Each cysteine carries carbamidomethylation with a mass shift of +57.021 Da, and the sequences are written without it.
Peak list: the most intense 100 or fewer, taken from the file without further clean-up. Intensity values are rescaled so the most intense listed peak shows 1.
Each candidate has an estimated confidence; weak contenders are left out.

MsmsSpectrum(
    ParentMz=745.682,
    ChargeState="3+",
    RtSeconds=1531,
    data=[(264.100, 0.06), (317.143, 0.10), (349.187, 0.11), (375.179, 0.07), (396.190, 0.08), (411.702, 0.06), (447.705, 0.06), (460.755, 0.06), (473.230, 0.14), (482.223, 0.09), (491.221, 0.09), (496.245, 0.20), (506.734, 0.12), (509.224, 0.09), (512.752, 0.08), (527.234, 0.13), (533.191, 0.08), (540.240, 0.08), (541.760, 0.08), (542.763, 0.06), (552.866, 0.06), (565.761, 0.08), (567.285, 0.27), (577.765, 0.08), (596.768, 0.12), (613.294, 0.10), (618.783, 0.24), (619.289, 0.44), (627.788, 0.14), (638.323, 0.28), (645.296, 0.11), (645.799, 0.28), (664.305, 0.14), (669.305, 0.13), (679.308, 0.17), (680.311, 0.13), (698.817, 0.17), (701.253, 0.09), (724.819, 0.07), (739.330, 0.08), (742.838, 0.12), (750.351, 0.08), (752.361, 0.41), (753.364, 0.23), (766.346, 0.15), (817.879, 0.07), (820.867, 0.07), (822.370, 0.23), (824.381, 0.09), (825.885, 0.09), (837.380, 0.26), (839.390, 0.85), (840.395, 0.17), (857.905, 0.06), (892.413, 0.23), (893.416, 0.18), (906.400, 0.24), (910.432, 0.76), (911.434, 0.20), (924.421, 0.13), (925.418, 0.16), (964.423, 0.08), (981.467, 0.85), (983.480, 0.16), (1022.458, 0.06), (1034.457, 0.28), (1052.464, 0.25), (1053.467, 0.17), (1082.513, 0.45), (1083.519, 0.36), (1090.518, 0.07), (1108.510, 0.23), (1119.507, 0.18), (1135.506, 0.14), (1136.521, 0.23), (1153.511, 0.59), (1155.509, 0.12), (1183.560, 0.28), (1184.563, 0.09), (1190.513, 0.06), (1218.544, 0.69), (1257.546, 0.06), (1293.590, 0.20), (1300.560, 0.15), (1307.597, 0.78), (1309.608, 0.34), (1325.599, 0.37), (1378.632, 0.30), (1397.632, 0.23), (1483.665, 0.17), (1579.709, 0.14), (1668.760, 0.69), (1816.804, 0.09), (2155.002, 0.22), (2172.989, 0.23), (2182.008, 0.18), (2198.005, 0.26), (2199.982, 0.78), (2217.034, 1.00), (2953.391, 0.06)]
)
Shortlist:
1. SNSRAYSASQTTAASNAAFSSR (99%)
Modifications: none; Chemical formula: C90H143N31O36; Monoisotopic mass: 2234.0312 Da; Cleavages seen: 14 of 21; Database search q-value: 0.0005
Ions assigned: int SQT 317.14, y3 349.19, y10-H2O(2+) 482.22, y4 496.25, y11(2+) 541.76, y5 567.29, b12-H2O(2+) 618.78, b12(2+) 627.79, y6 638.32, b6 679.31, b6 isotope 680.31, b14(2+) 698.82, y7 752.36, y7 isotope 753.36, b7 766.35, y8-NH3 822.37, b17-H2O(2+) 825.89, b8 837.38, y8 839.39, y8 isotope 840.40, y9-H2O 892.41, y9-H2O isotope 893.42, b9-H2O 906.40, y9 910.43, y9 isotope 911.43, b9 924.42, y10 981.47, b21-NH3(2+) 1022.46, b10-H2O 1034.46, b10 1052.46, b10 isotope 1053.47, y11 1082.51, y11 isotope 1083.52, b11-H2O 1135.51, b11 1153.51, y12 1183.56, y12 isotope 1184.56, y13-H2O 1293.59, b13-H2O 1307.60, b13 1325.60, b14-H2O 1378.63, b15 1483.67, b16-H2O 1579.71, b17 1668.76

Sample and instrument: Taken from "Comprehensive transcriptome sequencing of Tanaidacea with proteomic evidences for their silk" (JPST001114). Species: Zeuxo ezoensis. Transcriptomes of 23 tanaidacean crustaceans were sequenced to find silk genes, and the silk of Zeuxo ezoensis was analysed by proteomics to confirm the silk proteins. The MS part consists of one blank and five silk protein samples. Enzymatic digestion was performed using trypsin. Mass spectrometer: timsTOF Pro.